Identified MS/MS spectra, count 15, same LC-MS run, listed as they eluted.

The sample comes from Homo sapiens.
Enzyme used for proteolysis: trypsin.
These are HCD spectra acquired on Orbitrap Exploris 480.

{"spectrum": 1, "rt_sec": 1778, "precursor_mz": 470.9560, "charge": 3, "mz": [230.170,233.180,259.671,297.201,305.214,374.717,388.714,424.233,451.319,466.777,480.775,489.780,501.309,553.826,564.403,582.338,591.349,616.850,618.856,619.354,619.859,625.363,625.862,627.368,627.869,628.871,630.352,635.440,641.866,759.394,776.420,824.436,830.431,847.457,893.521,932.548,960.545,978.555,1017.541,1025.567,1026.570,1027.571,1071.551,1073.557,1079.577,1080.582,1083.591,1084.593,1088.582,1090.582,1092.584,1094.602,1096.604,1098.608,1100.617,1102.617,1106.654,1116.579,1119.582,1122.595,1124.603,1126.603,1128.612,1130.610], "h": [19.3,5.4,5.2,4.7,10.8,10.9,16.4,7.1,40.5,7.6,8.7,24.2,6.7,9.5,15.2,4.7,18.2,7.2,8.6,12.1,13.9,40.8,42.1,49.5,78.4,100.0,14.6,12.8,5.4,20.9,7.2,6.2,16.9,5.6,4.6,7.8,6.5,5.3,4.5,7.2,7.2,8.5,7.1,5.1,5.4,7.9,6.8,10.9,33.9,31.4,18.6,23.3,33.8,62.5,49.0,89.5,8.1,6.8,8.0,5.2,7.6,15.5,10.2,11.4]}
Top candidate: [TMTpro]-GREEAIK[TMTpro], 0.95
Explained peaks:
* 451.32 = y1
* 759.39 = b4-17
* 830.43 = b5-17
* 388.71 = b4^2+
* 564.40 = y2
* 630.35 = b3-17
* 635.44 = y3
* 305.21 = intact tag
* 480.78 = b6^2+
* 932.55 = a6
* 776.42 = b4
* 424.23 = b5^2+
* 501.31 = b2-17
* 960.55 = b6
* 847.46 = b5
* 259.67 = b2^2+
* 893.52 = y5

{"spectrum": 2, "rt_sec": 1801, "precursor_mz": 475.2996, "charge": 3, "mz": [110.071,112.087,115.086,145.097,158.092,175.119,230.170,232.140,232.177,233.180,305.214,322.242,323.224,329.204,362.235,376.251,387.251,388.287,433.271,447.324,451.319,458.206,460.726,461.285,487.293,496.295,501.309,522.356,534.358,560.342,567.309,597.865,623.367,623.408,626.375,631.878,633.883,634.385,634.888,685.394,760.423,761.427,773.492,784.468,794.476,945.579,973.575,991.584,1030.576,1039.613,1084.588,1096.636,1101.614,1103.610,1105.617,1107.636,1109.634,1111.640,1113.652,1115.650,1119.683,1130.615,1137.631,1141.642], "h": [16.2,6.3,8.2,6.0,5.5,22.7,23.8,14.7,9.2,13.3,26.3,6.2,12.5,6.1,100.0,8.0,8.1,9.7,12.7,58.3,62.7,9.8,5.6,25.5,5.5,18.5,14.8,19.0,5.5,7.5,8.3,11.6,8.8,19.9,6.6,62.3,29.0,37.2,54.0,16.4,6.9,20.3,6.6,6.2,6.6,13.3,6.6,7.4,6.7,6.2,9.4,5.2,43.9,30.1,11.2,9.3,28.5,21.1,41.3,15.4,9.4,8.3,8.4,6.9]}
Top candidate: [TMTpro]-RGPSVTAK[TMTpro], 0.90
Explained peaks:
* 451.32 = y1
* 305.21 = intact tag
* 623.41 = y3
* 522.36 = y2
* 685.39 = b4-17
* 501.31 = b2-17
* 945.58 = y7-18
* 973.58 = b7
* 112.09 = imm(R-17)
* 784.47 = b5-17
* 487.29 = b7^2+

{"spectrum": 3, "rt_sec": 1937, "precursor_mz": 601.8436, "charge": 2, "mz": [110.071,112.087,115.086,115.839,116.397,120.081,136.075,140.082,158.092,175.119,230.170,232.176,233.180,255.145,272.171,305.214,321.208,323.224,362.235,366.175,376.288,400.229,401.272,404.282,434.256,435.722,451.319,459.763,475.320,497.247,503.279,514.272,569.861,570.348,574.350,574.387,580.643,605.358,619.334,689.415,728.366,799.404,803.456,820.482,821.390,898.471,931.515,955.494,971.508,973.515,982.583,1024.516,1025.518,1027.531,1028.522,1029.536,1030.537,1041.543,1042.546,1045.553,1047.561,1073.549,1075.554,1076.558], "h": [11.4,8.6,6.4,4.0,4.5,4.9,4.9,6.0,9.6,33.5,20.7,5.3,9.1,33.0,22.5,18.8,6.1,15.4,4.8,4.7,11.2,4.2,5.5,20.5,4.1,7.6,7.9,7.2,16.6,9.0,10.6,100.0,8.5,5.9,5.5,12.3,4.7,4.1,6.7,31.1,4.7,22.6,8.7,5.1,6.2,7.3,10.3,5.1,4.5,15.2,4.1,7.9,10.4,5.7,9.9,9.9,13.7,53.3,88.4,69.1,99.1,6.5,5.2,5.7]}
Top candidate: [TMTpro]-VAVDNQPR, 0.99
Explained peaks:
* 514.27 = y4
* 175.12 = y1
* 255.15 = y2-17
* 689.42 = b4
* 799.40 = y7
* 272.17 = y2
* 404.28 = b1
* 305.21 = intact tag
* 475.32 = b2
* 574.39 = b3
* 376.29 = a1
* 931.52 = b6
* 158.09 = y1-17
* 497.25 = y4-17
* 803.46 = b5
* 112.09 = imm(R-17)
* 728.37 = y6
* 400.23 = y3

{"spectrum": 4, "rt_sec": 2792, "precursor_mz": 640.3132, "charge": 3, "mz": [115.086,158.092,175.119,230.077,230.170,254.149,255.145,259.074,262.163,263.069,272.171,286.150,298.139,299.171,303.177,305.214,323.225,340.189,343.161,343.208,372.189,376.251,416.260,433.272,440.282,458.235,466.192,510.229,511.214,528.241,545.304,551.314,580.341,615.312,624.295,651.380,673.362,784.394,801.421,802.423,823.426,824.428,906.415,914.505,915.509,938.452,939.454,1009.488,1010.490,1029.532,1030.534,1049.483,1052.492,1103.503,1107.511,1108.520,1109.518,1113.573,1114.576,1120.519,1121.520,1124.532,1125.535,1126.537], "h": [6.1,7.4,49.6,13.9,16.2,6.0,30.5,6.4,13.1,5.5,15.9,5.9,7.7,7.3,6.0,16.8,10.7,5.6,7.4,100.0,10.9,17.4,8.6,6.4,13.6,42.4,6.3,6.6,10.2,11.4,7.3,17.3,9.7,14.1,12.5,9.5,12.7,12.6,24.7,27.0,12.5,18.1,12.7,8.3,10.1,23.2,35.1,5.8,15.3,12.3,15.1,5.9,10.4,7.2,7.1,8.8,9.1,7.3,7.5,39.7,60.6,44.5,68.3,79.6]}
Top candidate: [TMTpro]-M[Oxidation]YQM[Oxidation]DIQQELQR, 0.90
Explained peaks:
* 175.12 = y1
* 801.42 = y6
* 551.31 = b2-64
* 305.21 = intact tag
* 1030.53 = y8 isotope
* 615.31 = b2
* 673.36 = y5
* 784.39 = y6-17
* 1029.53 = y8
* 416.26 = y3
* 914.51 = y7
* 158.09 = y1-17
* 545.30 = y4
* 303.18 = y2
* 286.15 = y2-17

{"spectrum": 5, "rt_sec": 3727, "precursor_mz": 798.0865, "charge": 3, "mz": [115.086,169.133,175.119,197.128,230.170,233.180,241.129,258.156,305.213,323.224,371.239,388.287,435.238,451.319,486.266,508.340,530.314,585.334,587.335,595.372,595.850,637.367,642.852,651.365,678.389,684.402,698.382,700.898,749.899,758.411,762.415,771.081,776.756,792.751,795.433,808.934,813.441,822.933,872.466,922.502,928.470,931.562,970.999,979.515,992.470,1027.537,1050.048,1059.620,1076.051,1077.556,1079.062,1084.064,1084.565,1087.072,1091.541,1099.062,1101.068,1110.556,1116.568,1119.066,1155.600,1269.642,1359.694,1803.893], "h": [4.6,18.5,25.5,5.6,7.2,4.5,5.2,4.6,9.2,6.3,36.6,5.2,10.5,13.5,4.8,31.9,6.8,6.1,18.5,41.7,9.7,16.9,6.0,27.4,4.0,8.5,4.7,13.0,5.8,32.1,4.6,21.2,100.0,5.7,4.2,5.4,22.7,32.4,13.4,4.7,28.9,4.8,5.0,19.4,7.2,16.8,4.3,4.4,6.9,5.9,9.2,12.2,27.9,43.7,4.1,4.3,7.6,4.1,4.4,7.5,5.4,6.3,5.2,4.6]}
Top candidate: [TMTpro]-RLQQTQNQVDEVVDIM[Oxidation]R, 0.99
Explained peaks:
* 776.76 = precursor-64^3+
* 371.24 = y3-64
* 822.93 = b11^2+
* 758.41 = b10^2+
* 928.47 = y8-64
* 651.37 = b8^2+
* 175.12 = y1
* 813.44 = y7-64
* 979.52 = b14^2+
* 587.34 = b7^2+
* 1027.54 = b15-17^2+
* 872.47 = b12^2+
* 700.90 = b9^2+
* 435.24 = y3
* 305.21 = intact tag
* 684.40 = y6-64
* 1101.07 = b16-17^2+
* 992.47 = y8
* 530.31 = b6^2+
* 1269.64 = y11-64
* 585.33 = y5-64
* 642.85 = b8-17^2+
* 749.90 = b10-17^2+
* 1155.60 = y10-64
* 971.00 = b14-17^2+
* 486.27 = y4-64
* 931.56 = b5
* 258.16 = y2-64
* 1059.62 = b6
* 1091.54 = y9

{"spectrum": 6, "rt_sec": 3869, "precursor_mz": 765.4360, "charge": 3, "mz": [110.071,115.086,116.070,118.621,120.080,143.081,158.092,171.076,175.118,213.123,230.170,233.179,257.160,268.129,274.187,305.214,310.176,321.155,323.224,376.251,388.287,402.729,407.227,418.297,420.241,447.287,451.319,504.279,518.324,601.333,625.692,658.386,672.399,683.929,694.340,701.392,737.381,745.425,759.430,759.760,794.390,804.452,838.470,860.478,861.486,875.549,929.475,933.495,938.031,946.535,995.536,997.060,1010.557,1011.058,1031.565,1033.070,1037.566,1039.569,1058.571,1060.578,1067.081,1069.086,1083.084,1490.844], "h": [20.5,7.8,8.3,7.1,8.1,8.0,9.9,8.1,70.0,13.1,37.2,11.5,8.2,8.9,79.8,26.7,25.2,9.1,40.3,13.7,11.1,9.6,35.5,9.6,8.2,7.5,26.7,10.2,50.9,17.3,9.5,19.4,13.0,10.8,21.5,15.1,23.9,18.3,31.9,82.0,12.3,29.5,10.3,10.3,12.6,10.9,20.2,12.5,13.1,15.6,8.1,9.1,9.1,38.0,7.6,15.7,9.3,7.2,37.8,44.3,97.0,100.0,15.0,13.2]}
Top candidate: [TMTpro]-DRLDEVK[TMTpro]EQVAEVR, 0.99
Explained peaks:
* 759.76 = precursor-17^3+
* 274.19 = y2
* 175.12 = y1
* 1011.06 = b12^2+
* 759.43 = precursor-18^3+
* 804.45 = b4
* 305.21 = intact tag
* 946.54 = b11^2+
* 701.39 = y6
* 1490.84 = y10
* 938.03 = y13^2+
* 672.40 = b3-17
* 861.49 = b9^2+
* 933.50 = b5
* 158.09 = y1-17
* 402.73 = b4^2+
* 625.69 = y13^3+
* 420.24 = b1
* 257.16 = y2-17

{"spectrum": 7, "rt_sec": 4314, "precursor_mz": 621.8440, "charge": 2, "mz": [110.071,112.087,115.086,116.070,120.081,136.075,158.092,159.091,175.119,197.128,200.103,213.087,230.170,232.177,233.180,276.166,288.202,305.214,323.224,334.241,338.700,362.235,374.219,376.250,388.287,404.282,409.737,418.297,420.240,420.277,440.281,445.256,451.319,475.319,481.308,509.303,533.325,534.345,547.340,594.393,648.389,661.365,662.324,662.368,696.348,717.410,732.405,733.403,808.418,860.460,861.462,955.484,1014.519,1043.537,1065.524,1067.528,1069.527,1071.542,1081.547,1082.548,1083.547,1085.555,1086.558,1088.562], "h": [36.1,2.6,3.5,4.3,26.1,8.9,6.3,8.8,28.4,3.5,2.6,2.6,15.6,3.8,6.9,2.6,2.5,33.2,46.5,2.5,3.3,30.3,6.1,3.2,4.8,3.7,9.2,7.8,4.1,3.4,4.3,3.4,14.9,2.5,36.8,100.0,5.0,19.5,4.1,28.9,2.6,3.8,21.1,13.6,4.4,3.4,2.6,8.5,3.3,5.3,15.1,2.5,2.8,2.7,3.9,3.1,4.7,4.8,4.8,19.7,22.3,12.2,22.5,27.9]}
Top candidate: [TMTpro]-LETC[Carbamidomethyl]FLR, 0.90
Explained peaks:
* 305.21 = intact tag
* 175.12 = y1
* 120.08 = imm(F)
* 418.30 = b1
* 158.09 = y1-17
* 696.35 = y5
* 547.34 = b2
* 808.42 = b4
* 648.39 = b3
* 112.09 = imm(R-17)
* 955.48 = b5
* 288.20 = y2

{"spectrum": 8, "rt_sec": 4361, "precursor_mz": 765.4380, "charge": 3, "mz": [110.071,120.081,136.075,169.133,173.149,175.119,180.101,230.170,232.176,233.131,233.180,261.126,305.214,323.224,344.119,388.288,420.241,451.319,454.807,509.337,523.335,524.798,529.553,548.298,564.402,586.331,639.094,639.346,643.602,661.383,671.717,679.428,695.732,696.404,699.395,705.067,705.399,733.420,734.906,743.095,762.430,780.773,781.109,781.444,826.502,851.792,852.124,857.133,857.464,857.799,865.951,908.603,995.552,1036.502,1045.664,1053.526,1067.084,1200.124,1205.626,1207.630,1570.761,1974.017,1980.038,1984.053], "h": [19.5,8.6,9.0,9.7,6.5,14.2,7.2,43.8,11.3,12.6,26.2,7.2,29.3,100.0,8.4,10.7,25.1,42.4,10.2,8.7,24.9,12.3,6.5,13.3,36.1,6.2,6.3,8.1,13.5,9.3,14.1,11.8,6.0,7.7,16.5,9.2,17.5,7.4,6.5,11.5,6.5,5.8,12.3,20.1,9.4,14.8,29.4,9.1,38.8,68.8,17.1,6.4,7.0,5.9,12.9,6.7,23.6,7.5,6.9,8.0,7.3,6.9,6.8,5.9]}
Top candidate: [TMTpro]-DQLTC[Carbamidomethyl]NK[TMTpro]FDLK[TMTpro], 0.99
Explained peaks:
* 451.32 = y1
* 564.40 = y2
* 305.21 = intact tag
* 420.24 = b1
* 865.95 = b9^2+
* 548.30 = b2
* 679.43 = y3
* 826.50 = y4
* 661.38 = b3
* 120.08 = imm(F)
* 734.91 = b7^2+
* 762.43 = b4
* 1036.50 = b6

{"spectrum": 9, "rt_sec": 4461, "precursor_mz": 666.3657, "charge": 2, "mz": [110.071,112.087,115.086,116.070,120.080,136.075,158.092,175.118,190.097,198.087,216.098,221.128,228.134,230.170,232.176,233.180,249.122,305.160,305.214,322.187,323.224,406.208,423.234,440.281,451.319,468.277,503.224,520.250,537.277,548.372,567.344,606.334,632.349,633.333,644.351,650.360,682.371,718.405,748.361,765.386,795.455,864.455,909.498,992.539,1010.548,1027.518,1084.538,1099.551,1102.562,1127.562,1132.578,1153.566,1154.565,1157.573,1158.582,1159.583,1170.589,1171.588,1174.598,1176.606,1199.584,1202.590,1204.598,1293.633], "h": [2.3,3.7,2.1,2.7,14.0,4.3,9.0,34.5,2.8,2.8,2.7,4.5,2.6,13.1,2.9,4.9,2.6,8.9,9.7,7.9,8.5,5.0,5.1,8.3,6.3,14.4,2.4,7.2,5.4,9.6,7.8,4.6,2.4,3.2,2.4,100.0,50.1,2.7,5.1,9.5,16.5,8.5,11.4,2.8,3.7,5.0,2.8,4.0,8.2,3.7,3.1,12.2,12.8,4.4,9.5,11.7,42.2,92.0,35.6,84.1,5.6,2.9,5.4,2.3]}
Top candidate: [TMTpro]-YVDINTFR, 0.99
Explained peaks:
* 650.36 = y5
* 682.37 = b3
* 175.12 = y1
* 795.46 = b4
* 468.28 = b1
* 120.08 = imm(F)
* 909.50 = b5
* 305.21 = intact tag
* 765.39 = y6
* 158.09 = y1-17
* 305.16 = y2-17
* 864.46 = y7
* 440.28 = a1
* 322.19 = y2
* 567.34 = b2
* 520.25 = y4-17
* 537.28 = y4
* 423.23 = y3
* 748.36 = y6-17
* 406.21 = y3-17
* 221.13 = internal TF-28
* 136.08 = imm(Y)
* 1010.55 = b6
* 112.09 = imm(R-17)
* 633.33 = y5-17
* 992.54 = b6-18
* 198.09 = internal NT-18
* 216.10 = internal NT
* 249.12 = internal TF
* 228.13 = internal IN
* 632.35 = y5-18

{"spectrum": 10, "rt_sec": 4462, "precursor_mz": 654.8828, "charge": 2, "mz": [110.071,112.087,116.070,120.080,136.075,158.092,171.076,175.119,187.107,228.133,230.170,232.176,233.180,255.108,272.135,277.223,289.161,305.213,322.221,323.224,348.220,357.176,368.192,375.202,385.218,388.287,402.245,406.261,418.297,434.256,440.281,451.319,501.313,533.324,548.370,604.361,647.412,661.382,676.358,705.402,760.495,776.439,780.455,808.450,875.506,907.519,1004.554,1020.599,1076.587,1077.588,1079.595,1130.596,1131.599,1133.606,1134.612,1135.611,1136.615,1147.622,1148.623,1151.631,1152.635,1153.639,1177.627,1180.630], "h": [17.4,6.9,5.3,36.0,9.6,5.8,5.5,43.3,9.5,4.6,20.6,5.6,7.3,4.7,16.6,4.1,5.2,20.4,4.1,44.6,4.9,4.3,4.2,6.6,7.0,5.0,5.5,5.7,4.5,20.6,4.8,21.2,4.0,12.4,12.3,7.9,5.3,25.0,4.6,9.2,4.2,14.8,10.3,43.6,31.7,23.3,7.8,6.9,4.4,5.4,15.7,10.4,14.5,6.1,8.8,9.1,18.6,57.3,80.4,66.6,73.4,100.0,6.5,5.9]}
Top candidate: [TMTpro]-EVAGFVLNR, 0.99
Explained peaks:
* 808.45 = b5
* 175.12 = y1
* 120.08 = imm(F)
* 875.51 = y8
* 661.38 = b4
* 907.52 = b6
* 434.26 = b1
* 305.21 = intact tag
* 272.14 = y2-17
* 776.44 = y7
* 533.32 = b2
* 780.46 = a5
* 705.40 = y6
* 604.36 = b3
* 385.22 = y3-17
* 1020.60 = b7
* 112.09 = imm(R-17)
* 375.20 = internal VAGF
* 158.09 = y1-17
* 406.26 = a1
* 402.25 = y3
* 289.16 = y2
* 228.13 = internal VAG
* 501.31 = y4

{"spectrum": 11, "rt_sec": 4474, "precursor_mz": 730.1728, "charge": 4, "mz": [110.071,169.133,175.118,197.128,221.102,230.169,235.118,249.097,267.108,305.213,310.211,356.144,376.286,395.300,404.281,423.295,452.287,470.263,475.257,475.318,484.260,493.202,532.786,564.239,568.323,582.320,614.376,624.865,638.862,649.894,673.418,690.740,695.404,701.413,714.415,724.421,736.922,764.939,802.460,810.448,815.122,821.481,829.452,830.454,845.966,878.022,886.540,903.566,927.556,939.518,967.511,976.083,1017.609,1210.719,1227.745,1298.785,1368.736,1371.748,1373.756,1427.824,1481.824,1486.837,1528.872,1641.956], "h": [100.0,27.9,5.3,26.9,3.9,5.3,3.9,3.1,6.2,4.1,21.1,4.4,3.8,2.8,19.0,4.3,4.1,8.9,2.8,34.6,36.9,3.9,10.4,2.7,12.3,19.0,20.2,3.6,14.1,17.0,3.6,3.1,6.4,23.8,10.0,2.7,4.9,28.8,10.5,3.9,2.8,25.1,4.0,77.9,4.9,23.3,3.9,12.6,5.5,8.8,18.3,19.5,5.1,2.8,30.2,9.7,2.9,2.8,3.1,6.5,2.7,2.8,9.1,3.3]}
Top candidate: [TMTpro]-VAPEEHPILLTEAPLNPK[TMTpro]ANR, 0.90
Explained peaks:
* 110.07 = imm(H)
* 830.45 = b5
* 484.26 = b6^2+
* 475.32 = b2
* 701.41 = b4
* 976.08 = y15^2+
* 404.28 = b1
* 967.51 = b6
* 802.46 = a5
* 532.79 = b7^2+
* 939.52 = a6
* 267.11 = internal EH
* 927.56 = y14^2+
* 175.12 = y1
* 356.14 = internal PEE
* 305.21 = intact tag
* 493.20 = internal PEEH
* 235.12 = internal HP
* 376.29 = a1
* 673.42 = a4
* 249.10 = internal EH-18
* 815.12 = y19^3+
* 475.26 = b6-18^2+

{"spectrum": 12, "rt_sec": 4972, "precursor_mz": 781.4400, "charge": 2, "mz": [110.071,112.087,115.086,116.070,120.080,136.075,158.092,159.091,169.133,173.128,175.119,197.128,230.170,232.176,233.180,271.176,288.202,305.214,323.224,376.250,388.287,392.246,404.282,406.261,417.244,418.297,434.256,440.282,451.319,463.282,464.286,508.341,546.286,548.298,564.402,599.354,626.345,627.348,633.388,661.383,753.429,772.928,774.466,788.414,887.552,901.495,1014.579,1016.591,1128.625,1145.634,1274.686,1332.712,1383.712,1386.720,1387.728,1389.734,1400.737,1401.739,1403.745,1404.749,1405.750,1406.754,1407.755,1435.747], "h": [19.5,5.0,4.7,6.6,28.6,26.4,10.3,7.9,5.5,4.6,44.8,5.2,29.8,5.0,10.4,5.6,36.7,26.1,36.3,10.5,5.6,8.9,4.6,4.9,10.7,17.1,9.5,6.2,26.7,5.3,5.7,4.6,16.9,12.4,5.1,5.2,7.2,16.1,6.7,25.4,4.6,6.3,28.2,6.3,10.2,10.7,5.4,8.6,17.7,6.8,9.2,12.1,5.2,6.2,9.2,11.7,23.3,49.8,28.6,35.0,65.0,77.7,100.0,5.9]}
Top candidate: [TMTpro]-ENLLLEEELR, 0.99
Explained peaks:
* 175.12 = y1
* 288.20 = y2
* 774.47 = b4
* 305.21 = intact tag
* 661.38 = b3
* 1128.63 = y9
* 546.29 = y4
* 548.30 = b2
* 417.24 = y3
* 901.50 = y7
* 158.09 = y1-17
* 887.55 = b5
* 434.26 = b1
* 1274.69 = b8
* 1016.59 = b6
* 1145.63 = b7
* 633.39 = a3
* 788.41 = y6
* 772.93 = precursor-17^2+
* 271.18 = y2-17
* 1014.58 = y8
* 112.09 = imm(R-17)
* 406.26 = a1

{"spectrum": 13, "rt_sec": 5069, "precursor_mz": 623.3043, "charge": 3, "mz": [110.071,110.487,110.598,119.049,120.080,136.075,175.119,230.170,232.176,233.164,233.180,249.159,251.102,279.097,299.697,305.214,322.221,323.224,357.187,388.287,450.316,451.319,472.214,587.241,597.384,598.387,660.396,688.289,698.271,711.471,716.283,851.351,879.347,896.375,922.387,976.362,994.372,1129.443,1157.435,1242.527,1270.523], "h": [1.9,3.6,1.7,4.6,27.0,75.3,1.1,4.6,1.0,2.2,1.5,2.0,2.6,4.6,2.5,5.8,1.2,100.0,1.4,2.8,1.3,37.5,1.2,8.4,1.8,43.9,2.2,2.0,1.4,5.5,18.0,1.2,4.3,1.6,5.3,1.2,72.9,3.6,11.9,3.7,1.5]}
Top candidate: [Acetyl]-GTRDDEYDYLFK[TMTpro], 0.99
Explained peaks:
* 136.08 = imm(Y)
* 994.37 = b8
* 598.39 = y2
* 451.32 = y1
* 120.08 = imm(F)
* 716.28 = b6
* 1157.44 = b9
* 587.24 = b5
* 305.21 = intact tag
* 711.47 = y3
* 279.10 = internal YD
* 879.35 = b7
* 1242.53 = a10
* 1129.44 = a9
* 251.10 = internal YD-28
* 299.70 = y2^2+
* 688.29 = a6
* 1270.52 = b10
* 698.27 = b6-18
* 357.19 = b3
* 976.36 = b8-18
* 472.21 = b4
* 851.35 = a7

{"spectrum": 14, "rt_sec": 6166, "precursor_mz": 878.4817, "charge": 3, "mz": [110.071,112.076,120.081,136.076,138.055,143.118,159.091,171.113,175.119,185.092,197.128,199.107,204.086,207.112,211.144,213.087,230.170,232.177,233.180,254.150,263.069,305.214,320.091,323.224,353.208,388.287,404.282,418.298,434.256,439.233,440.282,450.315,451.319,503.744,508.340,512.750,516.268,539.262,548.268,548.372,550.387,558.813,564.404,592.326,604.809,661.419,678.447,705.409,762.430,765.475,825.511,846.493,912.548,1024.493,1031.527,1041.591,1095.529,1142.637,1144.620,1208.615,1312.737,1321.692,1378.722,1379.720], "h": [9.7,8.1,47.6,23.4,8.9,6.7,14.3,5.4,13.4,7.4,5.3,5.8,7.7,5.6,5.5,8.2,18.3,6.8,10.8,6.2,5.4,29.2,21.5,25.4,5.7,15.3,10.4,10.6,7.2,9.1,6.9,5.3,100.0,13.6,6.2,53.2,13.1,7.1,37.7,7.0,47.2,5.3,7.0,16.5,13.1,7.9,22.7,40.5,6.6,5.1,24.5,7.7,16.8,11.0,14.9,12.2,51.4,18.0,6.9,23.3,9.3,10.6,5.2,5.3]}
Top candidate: [TMTpro]-EGTIGDM[Oxidation]AILGITESFQVK[TMTpro], 0.99
Explained peaks:
* 451.32 = y1
* 1095.53 = b8
* 120.08 = imm(F)
* 550.39 = y2
* 705.41 = b4
* 305.21 = intact tag
* 825.51 = y4
* 1208.62 = b9
* 678.45 = y3
* 320.09 = internal GDM[Oxidation]
* 1142.64 = y7
* 912.55 = y5
* 592.33 = b3
* 1031.53 = b8-64
* 1041.59 = y6
* 1024.49 = b7
* 1321.69 = b10
* 1312.74 = y9
* 661.42 = y3-17
* 434.26 = b1
* 1144.62 = b9-64
* 143.12 = internal IG-28
* 762.43 = b5
* 171.11 = internal IG
* 263.07 = internal DM[Oxidation]
* 1379.72 = b11 isotope
* 1378.72 = b11

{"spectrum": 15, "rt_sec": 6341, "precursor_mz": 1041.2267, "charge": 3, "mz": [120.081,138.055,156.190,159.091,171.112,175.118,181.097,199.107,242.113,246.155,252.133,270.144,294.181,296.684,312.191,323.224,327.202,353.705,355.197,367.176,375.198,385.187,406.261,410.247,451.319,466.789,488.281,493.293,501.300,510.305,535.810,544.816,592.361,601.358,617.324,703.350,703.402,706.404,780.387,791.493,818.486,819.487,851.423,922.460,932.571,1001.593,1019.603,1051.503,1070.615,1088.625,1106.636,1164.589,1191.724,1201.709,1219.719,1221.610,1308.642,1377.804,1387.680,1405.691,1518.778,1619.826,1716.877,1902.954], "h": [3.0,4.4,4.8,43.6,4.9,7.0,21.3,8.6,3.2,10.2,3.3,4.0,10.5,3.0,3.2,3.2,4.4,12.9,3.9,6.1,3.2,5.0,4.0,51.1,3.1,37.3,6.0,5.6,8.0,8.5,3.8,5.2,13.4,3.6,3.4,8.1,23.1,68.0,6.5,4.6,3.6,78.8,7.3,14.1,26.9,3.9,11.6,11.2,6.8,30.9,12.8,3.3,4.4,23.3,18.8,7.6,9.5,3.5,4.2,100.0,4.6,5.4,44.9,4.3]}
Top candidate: [TMTpro]-TSVNLISSLWPTLPSGIEAAYEIEAR, 0.99
Explained peaks:
* 1405.69 = y13
* 819.49 = b5
* 706.40 = b4
* 1716.88 = y16
* 159.09 = imm(W)
* 1088.63 = b8-18
* 932.57 = b6
* 1201.71 = b9-18
* 181.10 = internal PT-18
* 1219.72 = b9
* 922.46 = y8
* 592.36 = b3
* 1106.64 = b8
* 1019.60 = b7
* 1051.50 = y9
* 294.18 = internal PTL-18
* 246.16 = y2
* 1308.64 = y12
* 199.11 = internal PT
* 703.35 = y13^2+
* 1221.61 = y11
* 851.42 = y7
* 175.12 = y1
* 780.39 = y6
* 367.18 = internal WPT-18
* 488.28 = y4
* 493.29 = b2
* 1619.83 = y15
* 385.19 = internal WPT
* 171.11 = internal GI
* 1518.78 = y14
* 791.49 = a5
* 1191.72 = a9
* 327.20 = internal VNL
* 1902.95 = y17
* 1387.68 = y13-18
* 406.26 = b1
* 1001.59 = b7-18
* 355.20 = internal LPSG
* 617.32 = y5
* 1164.59 = y10
* 312.19 = internal PTL
* 242.11 = internal PSG
* 375.20 = y3